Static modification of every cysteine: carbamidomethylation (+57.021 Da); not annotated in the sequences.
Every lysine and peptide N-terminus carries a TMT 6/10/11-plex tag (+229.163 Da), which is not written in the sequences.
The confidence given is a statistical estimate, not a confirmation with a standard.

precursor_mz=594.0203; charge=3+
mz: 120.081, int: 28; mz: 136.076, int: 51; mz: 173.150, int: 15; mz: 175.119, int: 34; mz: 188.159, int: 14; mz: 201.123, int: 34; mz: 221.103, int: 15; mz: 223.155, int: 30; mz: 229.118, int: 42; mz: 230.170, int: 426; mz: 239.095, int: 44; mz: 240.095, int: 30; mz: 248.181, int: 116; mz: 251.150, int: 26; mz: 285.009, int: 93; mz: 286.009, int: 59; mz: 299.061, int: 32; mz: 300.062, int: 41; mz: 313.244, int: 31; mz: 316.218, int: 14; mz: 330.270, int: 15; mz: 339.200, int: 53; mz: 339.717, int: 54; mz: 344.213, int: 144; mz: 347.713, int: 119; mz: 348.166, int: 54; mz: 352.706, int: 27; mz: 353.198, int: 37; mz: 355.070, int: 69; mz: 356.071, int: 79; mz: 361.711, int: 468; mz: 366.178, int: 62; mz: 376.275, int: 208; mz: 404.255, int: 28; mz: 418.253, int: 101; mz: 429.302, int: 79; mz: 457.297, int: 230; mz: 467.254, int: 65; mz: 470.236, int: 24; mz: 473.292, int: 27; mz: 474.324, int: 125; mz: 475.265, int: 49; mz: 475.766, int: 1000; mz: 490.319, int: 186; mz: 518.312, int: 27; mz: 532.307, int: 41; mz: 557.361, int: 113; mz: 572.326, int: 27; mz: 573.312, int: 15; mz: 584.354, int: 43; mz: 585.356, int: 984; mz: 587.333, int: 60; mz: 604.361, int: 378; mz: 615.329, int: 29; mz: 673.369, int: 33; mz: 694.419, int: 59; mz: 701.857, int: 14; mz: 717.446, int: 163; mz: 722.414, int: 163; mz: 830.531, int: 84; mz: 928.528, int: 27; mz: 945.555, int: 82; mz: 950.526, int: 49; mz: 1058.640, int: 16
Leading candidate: NLQHLDLLNNK
Chance of being right: 99%
Competing matches: nothing close
Modifications: only the fixed ones; Chemical formula: C73[13C]8H136N20[15N]2O22; Calculated monoisotopic mass: 1779.0409 Da; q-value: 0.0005; Taxon: Homo sapiens; Observed mass: 1779.039 Da
Peak assignments: 376.275 y1, 490.319 y2, 604.361 y3, 717.446 y4, 830.531 y5, 945.555 y6, 1058.640 y7, 344.213 b1, 457.297 b2, 585.356 b3, 722.414 b4, 361.711 b4^2, 418.253 b5^2, 950.526 b6, 475.766 b6^2, 532.307 b7^2, 473.292 y2-17, 587.333 y3-17, 928.528 y6-17, 352.706 b4-18^2, 353.198 b4-17^2, 467.254 b6-17^2, 316.218 a1, 429.302 a2, 557.361 a3, 694.419 a4, 201.123 LD-28 internal, 223.155 HL-28 internal, 229.118 LD internal, 251.150 HL internal, 366.178 HLD internal, 230.170 whole tag

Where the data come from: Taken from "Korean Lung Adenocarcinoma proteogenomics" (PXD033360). Taxon: Homo sapiens. Recorded for this sample: material: lung tissue; clinical group: never-smoker lung adenocarcinoma without EGFR or ALK alteration; extract: tryptic peptides, high-pH reversed-phase fraction, global proteome; fraction: 13. Proteins were proteolysed with trypsin. MS2 spectra: HCD, acquired on Q Exactive.